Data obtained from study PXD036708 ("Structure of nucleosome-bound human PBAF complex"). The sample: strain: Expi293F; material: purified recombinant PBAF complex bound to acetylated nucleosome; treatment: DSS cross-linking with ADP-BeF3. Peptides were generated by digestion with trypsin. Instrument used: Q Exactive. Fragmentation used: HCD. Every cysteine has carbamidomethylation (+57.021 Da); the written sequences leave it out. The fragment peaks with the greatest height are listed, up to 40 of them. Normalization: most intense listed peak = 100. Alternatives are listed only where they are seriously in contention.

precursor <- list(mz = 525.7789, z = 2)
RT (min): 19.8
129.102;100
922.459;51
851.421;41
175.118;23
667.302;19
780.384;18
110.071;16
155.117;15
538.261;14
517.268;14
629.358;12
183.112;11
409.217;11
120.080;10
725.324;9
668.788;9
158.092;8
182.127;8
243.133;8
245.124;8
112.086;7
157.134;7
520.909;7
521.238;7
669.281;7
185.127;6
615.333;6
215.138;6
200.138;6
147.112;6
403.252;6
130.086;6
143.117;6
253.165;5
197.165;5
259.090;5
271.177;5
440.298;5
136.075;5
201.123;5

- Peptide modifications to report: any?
  No modification to report.

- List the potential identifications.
  KAALEEFSR (high, 99%)

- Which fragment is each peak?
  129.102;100 none
922.459;51 y8
851.421;41 y7
175.118;23 y1
667.302;19 y5
780.384;18 y6
110.071;16 none
155.117;15 none
538.261;14 y4
517.268;14 precursor-NH3++
629.358;12 none
183.112;11 b2-NH3
409.217;11 y3
120.080;10 immonium F
725.324;9 none
668.788;9 none
158.092;8 y1-NH3
182.127;8 b2-H2O
243.133;8 internal-LE
245.124;8 y2-NH3
112.086;7 immonium R-NH3
157.134;7 internal-AL-CO
520.909;7 none
521.238;7 y4-NH3
669.281;7 none
185.127;6 internal-AL
615.333;6 none
215.138;6 internal-LE-CO
200.138;6 b2
147.112;6 none
403.252;6 none
130.086;6 none
143.117;6 none
253.165;5 b3-H2O
197.165;5 none
259.090;5 internal-EE
271.177;5 b3
440.298;5 none
136.075;5 none
201.123;5 none

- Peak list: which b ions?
  b2 and b3.

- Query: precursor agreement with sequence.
  theoretical_mz=525.7826; error=-7.0 ppm.

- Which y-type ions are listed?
  y1, y3, y4, y5, y6, y7 and y8.

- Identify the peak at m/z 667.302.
  The ion y5 gives the peak at m/z 667.302; it corresponds to the last 5 residues (EEFSR), charge 1+.